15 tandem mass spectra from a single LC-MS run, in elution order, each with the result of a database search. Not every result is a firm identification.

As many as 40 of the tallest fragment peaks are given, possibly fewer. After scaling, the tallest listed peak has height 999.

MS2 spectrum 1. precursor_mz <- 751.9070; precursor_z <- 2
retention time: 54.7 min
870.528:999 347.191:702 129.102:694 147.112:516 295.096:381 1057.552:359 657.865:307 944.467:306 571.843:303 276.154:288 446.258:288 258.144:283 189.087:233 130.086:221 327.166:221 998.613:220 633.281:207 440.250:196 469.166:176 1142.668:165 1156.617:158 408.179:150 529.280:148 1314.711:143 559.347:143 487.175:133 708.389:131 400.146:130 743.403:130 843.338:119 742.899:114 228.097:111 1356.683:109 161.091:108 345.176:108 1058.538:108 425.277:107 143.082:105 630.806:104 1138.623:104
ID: STGDGSKPTILVAEK (0.99)
Precursor mass error: +0.4 ppm; Cleavages seen: 10 of 14; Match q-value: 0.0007; From protein: D-3-phosphoglycerate dehydrogenase 1, chloroplastic (PGDH1, O49485); Order taken from the database: G3-D4, G5-S6, P8-I10
Explained peaks: 129.102 is y1-H2O, 130.086 is y1-NH3, 147.112 is y1, 161.091 is a2, 189.087 is b2, 228.097 is b3-H2O, 258.144 is y2-H2O, 276.154 is y2, 347.191 is y3, 400.146 is b5-H2O, 425.277 is internal PTIL, 446.258 is y4, 487.175 is b6-H2O, 529.280 is b11++, 559.347 is y5, 571.843 is y11++, 633.281 is b7, 657.865 is y13++, 708.389 is y14++, 742.899 is precursor-H2O++, 743.403 is precursor-H2O++ 13C, 870.528 is y8, 944.467 is b10, 998.613 is y9, 1057.552 is b11, 1142.668 is y11, 1156.617 is b12, 1314.711 is y13, 1356.683 is b14

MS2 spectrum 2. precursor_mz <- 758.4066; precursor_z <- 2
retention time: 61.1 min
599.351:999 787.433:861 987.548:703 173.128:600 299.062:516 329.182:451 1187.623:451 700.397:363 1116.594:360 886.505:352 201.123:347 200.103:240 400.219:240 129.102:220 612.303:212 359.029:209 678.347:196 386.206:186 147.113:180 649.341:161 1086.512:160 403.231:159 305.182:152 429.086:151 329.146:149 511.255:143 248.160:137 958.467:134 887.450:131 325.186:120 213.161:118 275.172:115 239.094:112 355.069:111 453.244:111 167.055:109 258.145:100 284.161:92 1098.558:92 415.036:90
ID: SLQAETVSTPVQQK (0.99)
Precursor mass error: +3.0 ppm; Cleavages seen: 11 of 13; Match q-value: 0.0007; Order taken from the database: S1-L2, P10-V11
Explained peaks: 129.102 is y1-H2O, 147.113 is y1, 173.128 is a2, 200.103 is internal QA, 201.123 is b2, 258.145 is y2-NH3, 275.172 is y2, 325.186 is internal PVQ, 329.146 is internal QAE, 329.182 is b3, 386.206 is y3-NH3, 400.219 is b4, 403.231 is y3, 453.244 is internal PVQQ, 511.255 is b5-H2O, 599.351 is y5, 612.303 is b6-H2O, 649.341 is y12-H2O++, 700.397 is y6, 787.433 is y7, 886.505 is y8, 987.548 is y9, 1116.594 is y10, 1187.623 is y11

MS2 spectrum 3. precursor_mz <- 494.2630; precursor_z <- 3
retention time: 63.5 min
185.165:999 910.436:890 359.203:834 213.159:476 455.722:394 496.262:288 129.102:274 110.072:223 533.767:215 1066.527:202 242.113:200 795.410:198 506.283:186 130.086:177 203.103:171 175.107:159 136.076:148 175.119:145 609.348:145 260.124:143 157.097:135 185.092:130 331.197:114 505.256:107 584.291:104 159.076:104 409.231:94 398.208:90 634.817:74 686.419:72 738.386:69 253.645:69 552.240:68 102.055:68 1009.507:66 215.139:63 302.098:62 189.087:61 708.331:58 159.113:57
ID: VLTTGVN[+0.9840]GELHPSR (0.99)
Precursor mass error: -0.7 ppm; Cleavages seen: 11 of 13; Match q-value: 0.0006; Order taken from the database: V1-L2, P12-S13
Explained peaks: 102.055 is immonium E, 110.072 is immonium H, 129.102 is internal GV-CO, 157.097 is internal GV, 159.076 is internal TG, 175.107 is internal TT-CO, 175.119 is y1, 185.092 is internal PS, 185.165 is a2, 203.103 is internal TT, 213.159 is b2, 215.139 is internal LT, 242.113 is internal TTG-H2O, 260.124 is internal TTG, 302.098 is internal N[+0.9840]GE, 359.203 is y3, 398.208 is y7++, 455.722 is y8++, 496.262 is y4, 505.256 is y9++, 533.767 is y10++, 584.291 is y11++, 609.348 is y5, 634.817 is y12++, 738.386 is y6, 795.410 is y7, 910.436 is y8, 1009.507 is y9, 1066.527 is y10

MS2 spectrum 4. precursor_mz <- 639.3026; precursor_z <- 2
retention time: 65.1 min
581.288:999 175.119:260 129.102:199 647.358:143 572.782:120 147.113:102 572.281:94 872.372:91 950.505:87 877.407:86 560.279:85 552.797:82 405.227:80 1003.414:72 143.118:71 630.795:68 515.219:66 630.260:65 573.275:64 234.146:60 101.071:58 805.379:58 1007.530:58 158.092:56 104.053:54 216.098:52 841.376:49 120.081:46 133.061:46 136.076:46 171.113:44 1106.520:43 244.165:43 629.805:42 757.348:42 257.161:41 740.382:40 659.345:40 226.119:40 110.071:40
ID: DQRDDLEMVR with an M+1 precursor (0.99)
Cleavages seen: 7 of 9; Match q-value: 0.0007; Order taken from the database: Q2-R3, L6-E7
Explained peaks: 101.071 is immonium Q, 104.053 is immonium M, 158.092 is y1-NH3, 175.119 is y1, 216.098 is a2, 257.161 is y2-NH3, 405.227 is y3, 515.219 is b4, 572.281 is y9-H2O++, 572.782 is y9-H2O++ 13C, 581.288 is y9++, 647.358 is y5, 872.372 is b7, 877.407 is y7, 1003.414 is b8

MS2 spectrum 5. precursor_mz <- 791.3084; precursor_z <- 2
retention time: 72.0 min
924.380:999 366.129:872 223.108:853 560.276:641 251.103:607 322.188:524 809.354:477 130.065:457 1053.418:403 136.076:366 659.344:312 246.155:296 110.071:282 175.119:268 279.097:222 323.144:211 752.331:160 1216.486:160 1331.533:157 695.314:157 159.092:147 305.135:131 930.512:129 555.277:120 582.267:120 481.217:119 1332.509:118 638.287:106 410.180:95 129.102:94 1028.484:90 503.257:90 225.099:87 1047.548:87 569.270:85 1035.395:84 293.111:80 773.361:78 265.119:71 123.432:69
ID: SYDYEN[+0.9840]GGGGGSDFR (0.99)
Precursor mass error: +0.4 ppm; Cleavages seen: 10 of 14; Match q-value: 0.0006; From protein: Putative clathrin assembly protein At2g25430 (At2g25430, Q8LF20); Order taken from the database: S1-Y2, G10-D13
Explained peaks: 136.076 is immonium Y, 175.119 is y1, 223.108 is a2, 251.103 is b2, 265.119 is internal YE-CO, 279.097 is internal YD, 293.111 is internal YE, 322.188 is y2, 366.129 is b3, 638.287 is y6, 695.314 is y7, 752.331 is y8, 809.354 is y9, 924.380 is y10, 1053.418 is y11, 1216.486 is y12

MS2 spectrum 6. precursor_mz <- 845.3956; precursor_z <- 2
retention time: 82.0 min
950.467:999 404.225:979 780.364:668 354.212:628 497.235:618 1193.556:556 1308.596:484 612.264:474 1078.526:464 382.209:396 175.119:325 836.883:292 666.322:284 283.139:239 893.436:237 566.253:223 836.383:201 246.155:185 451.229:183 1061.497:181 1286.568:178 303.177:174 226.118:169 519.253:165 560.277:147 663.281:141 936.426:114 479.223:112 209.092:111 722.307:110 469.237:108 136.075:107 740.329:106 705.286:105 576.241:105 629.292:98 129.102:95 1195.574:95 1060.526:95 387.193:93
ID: KN[-17.0265]GVDDQGINFDTGAR (0.75); else other (0.25)
Explained peaks: 175.119 is y1, 209.092 is b2-NH3, 226.118 is b2, 246.155 is y2, 283.139 is b3, 303.177 is y3, 354.212 is a4, 382.209 is b4, 404.225 is y4, 469.237 is a5, 479.223 is b5-H2O, 497.235 is b5, 519.253 is y5, 612.264 is b6, 666.322 is y6, 722.307 is b7-H2O, 740.329 is b7, 780.364 is y7, 836.383 is precursor-H2O++, 836.883 is precursor-NH3++, 950.467 is y9, 1060.526 is y10-H2O, 1061.497 is y10-NH3, 1078.526 is y10, 1193.556 is y11, 1286.568 is b12

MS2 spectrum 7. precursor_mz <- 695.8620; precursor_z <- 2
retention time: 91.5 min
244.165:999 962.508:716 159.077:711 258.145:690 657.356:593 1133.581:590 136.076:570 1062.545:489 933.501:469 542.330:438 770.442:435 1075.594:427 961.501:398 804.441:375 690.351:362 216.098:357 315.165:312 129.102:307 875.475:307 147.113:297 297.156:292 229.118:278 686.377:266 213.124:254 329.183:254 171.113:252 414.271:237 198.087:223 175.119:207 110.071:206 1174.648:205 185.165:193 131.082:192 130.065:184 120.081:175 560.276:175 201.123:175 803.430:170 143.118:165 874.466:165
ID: SAVAEYLN[+0.9840]QGLPK (0.99)
Precursor mass error: -3.3 ppm; Cleavages seen: 10 of 12; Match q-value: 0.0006; Order taken from the database: S1-A2, G10-L11
Explained peaks: 129.102 is y1-H2O, 131.082 is a2, 136.076 is immonium Y, 143.118 is internal AV-CO, 147.113 is y1, 159.077 is b2, 171.113 is internal AV, 201.123 is internal LN[+0.9840]-CO, 229.118 is internal LN[+0.9840], 244.165 is y2, 258.145 is b3, 329.183 is b4, 414.271 is y4, 542.330 is y5, 657.356 is y6, 770.442 is y7, 933.501 is y8, 1062.545 is y9, 1133.581 is y10

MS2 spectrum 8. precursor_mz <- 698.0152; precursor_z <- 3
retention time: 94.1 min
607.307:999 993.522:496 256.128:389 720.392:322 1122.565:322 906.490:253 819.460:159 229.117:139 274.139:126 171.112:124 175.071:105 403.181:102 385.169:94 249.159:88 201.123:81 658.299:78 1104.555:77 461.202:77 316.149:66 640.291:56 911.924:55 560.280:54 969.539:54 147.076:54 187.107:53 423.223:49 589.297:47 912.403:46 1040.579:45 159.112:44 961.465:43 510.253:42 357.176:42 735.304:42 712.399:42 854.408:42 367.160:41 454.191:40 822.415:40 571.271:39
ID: VAVDGQSDSIVKDIEN[+0.9840]M[+15.9949]VR (0.30); else VAVDGQ[+0.9840]SDSIVKDIENM[+15.9949]VR (0.10); else other (0.60)
The fragments leave the site open.
Explained peaks for the leading candidate: 171.112 is b2, 640.291 is b7-NH3, 822.415 is y15-CH4SO++, 854.408 is y15++, 911.924 is y16++, 961.465 is y17++

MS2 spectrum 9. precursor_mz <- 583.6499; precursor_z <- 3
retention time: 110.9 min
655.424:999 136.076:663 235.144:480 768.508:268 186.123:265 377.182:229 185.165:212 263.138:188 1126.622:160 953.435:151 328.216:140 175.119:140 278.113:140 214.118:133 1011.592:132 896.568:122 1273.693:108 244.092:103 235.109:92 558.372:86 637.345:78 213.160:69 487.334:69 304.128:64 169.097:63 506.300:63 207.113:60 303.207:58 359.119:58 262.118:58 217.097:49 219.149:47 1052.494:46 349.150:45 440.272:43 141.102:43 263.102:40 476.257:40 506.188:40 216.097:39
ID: VYNVFDN[+0.9840]QLPAALKR (0.98)
Precursor mass error: +1.2 ppm; Cleavages seen: 11 of 14; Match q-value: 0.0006; Order taken from the database: V1-Y2, A12-K14
Explained peaks: 136.076 is immonium Y, 141.102 is internal PA-CO, 169.097 is internal PA, 175.119 is y1, 186.123 is internal NV-CO, 214.118 is internal NV, 216.097 is internal N[+0.9840]Q-CO, 235.109 is internal FD-CO, 235.144 is a2, 244.092 is internal N[+0.9840]Q, 263.102 is internal FD, 263.138 is b2, 278.113 is internal YN, 328.216 is y6++, 359.119 is internal DN[+0.9840]Q, 377.182 is b3, 440.272 is y8-NH3++, 487.334 is y4, 506.188 is internal FDN[+0.9840]Q, 506.300 is y9++, 558.372 is y5, 637.345 is y11++, 655.424 is y6, 768.508 is y7, 896.568 is y8, 1011.592 is y9, 1126.622 is y10, 1273.693 is y11

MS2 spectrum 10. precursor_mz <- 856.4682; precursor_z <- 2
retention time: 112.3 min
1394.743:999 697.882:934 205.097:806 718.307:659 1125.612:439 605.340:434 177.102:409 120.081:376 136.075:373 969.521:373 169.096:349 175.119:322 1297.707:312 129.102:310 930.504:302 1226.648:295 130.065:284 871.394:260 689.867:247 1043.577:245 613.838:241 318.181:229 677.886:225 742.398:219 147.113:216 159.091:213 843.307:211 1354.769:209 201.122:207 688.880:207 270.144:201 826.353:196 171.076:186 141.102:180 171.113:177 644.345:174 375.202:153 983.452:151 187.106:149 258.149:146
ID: GFLPATGVLNHYRPVA (0.99)
Precursor mass error: +0.7 ppm; Cleavages seen: 9 of 15; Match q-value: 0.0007; Order taken from the database: G1-F2, L9-N10, Y12-A16
Explained peaks: 120.081 is immonium F, 136.075 is immonium Y, 141.102 is internal PA-CO, 169.096 is internal PA, 171.113 is y2-H2O, 177.102 is a2, 205.097 is b2, 270.144 is internal PAT, 318.181 is b3, 605.340 is y5, 613.838 is y11++, 644.345 is b7, 688.880 is y13-H2O++, 697.882 is y13++, 742.398 is y6, 969.521 is y8, 1125.612 is y10, 1226.648 is y11, 1297.707 is y12, 1394.743 is y13

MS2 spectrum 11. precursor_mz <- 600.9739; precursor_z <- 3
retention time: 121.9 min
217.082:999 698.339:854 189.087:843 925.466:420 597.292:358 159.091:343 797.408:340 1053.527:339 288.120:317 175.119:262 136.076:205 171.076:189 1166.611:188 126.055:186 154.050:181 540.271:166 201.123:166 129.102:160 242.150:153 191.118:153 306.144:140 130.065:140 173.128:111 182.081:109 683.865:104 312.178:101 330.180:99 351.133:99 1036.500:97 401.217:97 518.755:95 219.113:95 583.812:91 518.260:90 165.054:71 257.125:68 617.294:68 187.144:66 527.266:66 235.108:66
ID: SEAFSILQQVTGPMHR (0.99)
Precursor mass error: +0.6 ppm; Cleavages seen: 12 of 15; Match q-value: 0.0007; Order taken from the database: S1-E2, S5-I6, P13-M14
Explained peaks: 173.128 is internal SI-CO, 175.119 is y1, 189.087 is a2, 191.118 is internal AF-CO, 201.123 is internal SI, 217.082 is b2, 219.113 is internal AF, 235.108 is internal FS, 242.150 is internal LQ, 257.125 is internal QQ, 288.120 is b3, 306.144 is internal AFS, 312.178 is y2, 518.260 is y9-H2O++, 518.755 is y9-NH3++, 527.266 is y9++, 540.271 is y4, 583.812 is y10++, 597.292 is y5, 617.294 is b6-H2O, 683.865 is y12++, 698.339 is y6, 797.408 is y7, 925.466 is y8, 1036.500 is y9-NH3, 1053.527 is y9, 1166.611 is y10

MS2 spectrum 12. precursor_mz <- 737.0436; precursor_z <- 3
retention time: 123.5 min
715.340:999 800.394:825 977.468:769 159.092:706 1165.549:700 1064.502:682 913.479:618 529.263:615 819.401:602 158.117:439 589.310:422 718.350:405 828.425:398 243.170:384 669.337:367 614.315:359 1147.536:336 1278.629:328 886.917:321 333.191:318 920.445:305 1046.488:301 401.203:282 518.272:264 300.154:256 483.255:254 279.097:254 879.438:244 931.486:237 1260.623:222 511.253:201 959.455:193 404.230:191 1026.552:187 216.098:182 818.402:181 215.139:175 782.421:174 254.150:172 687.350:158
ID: ELHNELQERRVASEHFSK (0.35); else other (0.65)
Explained peaks: 215.139 is a2, 518.272 is y4, 718.350 is b6-H2O

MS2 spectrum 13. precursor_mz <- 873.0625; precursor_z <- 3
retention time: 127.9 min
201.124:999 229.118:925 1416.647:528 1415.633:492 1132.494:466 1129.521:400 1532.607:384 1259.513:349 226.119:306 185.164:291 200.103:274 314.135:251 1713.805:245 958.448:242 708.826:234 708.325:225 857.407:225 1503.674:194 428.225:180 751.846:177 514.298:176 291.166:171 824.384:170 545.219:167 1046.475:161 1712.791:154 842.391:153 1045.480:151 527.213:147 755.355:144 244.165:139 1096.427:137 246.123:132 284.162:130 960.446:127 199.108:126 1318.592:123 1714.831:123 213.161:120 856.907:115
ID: DLMPTDSGSPLSPWSSWDQTHGSK with an M+1 precursor (0.90)
Cleavages seen: 10 of 23; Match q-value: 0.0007; Order taken from the database: D1-L2, M3-S9, P10-L11, W17-T20, G22-K24
Explained peaks: 199.108 is internal PT, 201.124 is a2, 229.118 is b2, 291.166 is y3, 314.135 is internal PTD, 428.225 is y4, 545.219 is internal PTDSGS, 708.325 is y12++, 708.826 is y12++ 13C, 751.846 is y13++, 856.907 is y15++, 857.407 is y15++ 13C, 958.448 is y8, 1045.480 is y9, 1046.475 is y9 13C, 1132.494 is y10, 1318.592 is y11, 1415.633 is y12, 1416.647 is y12 13C, 1712.791 is y15, 1713.805 is y15 13C

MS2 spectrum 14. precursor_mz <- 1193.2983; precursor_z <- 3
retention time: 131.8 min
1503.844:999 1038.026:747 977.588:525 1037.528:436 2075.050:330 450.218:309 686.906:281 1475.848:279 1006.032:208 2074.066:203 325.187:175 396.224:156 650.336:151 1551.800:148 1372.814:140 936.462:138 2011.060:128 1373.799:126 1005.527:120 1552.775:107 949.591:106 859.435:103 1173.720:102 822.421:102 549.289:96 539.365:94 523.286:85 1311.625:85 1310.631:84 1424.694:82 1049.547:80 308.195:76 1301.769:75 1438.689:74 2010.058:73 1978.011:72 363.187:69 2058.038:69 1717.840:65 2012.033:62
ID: GLLVRPQGGVPVQAMPPLSQLQNM[+15.9949]INTATVSSEK with an M+1 precursor (0.75); else other (0.25)
Explained peaks: 308.195 is internal PPL, 325.187 is internal PVQ, 363.187 is y3, 396.224 is internal PVQA, 450.218 is y4, 523.286 is internal PPLSQ, 539.365 is b5, 549.289 is y5, 650.336 is y6, 686.906 is b14++, 822.421 is y8, 936.462 is y9, 949.591 is a10, 977.588 is b10, 1005.527 is y19-CH4SO++, 1006.032 is y19-CH4SO++ 13C, 1037.528 is y19++, 1038.026 is y19++ 13C, 1049.547 is y10, 1173.720 is b12, 1301.769 is b13, 1310.631 is y12, 1311.625 is y12 13C, 1372.814 is b14, 1438.689 is y13, 1475.848 is a15, 1503.844 is b15, 2010.058 is y19-CH4SO, 2011.060 is y19-CH4SO 13C, 2074.066 is y19

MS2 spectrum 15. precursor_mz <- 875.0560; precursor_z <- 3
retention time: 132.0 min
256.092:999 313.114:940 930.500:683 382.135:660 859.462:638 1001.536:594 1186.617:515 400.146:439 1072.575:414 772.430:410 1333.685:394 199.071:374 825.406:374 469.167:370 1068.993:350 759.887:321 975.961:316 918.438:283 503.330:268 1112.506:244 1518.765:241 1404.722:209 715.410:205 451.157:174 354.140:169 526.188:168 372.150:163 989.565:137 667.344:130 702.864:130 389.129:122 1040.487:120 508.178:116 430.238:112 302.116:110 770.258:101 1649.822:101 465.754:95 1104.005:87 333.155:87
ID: TN[-17.0265]GGSSGEDWMNAFNAAASGPDSLKR (0.75); else other (0.25)
Explained peaks: 199.071 is b2, 256.092 is b3, 313.114 is b4, 333.155 is internal NAF, 372.150 is a5, 382.135 is b5-H2O, 389.129 is internal SGED, 400.146 is b5, 430.238 is y8++, 465.754 is y9++, 469.167 is b6-H2O, 503.330 is y4, 526.188 is b7-H2O, 667.344 is y13++, 702.864 is y14++, 715.410 is y6, 759.887 is y15++, 770.258 is b9-H2O, 772.430 is y7, 825.406 is y16++, 859.462 is y8, 918.438 is y17++, 930.500 is y9, 975.961 is y18++, 1001.536 is y10, 1040.487 is y19++, 1068.993 is y20++, 1072.575 is y11, 1112.506 is y21++, 1186.617 is y12, 1333.685 is y13, 1404.722 is y14, 1518.765 is y15

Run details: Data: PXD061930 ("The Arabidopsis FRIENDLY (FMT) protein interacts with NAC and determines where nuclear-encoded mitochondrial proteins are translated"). In terms of species, the sample is from Arabidopsis thaliana. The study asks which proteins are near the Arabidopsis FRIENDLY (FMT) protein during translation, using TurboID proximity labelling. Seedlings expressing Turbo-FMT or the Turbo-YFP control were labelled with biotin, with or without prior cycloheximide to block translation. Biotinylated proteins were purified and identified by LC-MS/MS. Seedlings grown 8 days in liquid medium, labelled 6 h with 100 µM biotin (optionally 1 h cycloheximide pre-treatment); streptavidin purification of biotinylated proteins, on-bead trypsin digestion; EASY-nLC 1000 with Q Exactive Plus. Recorded for this sample: material: seedlings; time: 8 days growth, 6 h biotin labelling; medium: liquid medium; extract: streptavidin-purified biotinylated proteins, on-bead trypsin digest. The digestion used trypsin. The data come from Q Exactive Plus.